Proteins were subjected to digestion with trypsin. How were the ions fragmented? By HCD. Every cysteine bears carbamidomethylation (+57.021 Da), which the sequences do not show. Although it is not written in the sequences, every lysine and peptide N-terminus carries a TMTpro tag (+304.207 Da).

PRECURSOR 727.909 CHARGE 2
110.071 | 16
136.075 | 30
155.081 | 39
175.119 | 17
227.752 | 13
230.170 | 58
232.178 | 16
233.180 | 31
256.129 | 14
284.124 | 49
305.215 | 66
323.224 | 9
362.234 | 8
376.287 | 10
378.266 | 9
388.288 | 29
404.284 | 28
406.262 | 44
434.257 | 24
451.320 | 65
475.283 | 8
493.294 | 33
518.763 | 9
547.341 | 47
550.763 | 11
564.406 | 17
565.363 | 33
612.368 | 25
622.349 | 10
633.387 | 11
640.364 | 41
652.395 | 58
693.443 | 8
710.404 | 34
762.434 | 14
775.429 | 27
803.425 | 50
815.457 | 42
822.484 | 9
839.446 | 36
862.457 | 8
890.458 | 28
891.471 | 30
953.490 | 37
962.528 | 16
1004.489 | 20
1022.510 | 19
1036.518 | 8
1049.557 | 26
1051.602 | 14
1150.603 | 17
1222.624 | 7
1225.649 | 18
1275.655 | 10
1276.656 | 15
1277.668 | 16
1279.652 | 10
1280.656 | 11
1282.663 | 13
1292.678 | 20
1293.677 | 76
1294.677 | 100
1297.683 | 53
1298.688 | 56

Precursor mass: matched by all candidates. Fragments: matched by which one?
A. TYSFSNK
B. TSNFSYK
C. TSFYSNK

Choice C, TSFYSNK. In terms of matched b and y ions, the counts are 8 for A, 6 for B and 11 for C.

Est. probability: 0.99
Marked peaks: 451.320 = y(1)+, 565.363 = y(2)+, 652.395 = y(3)+, 815.457 = y(4)+, 962.528 = y(5)+, 1049.557 = y(6)+, 406.262 = b(1)+, 493.294 = b(2)+, 640.364 = b(3)+, 803.425 = b(4)+, 890.458 = b(5)+, 475.283 = b(2)-H2O+, 622.349 = b(3)-H2O+, 378.266 = a(1)+, 612.368 = a(3)+, 775.429 = a(4)+, 862.457 = a(5)+, 136.075 = Imm-Y, 305.215 = tag ion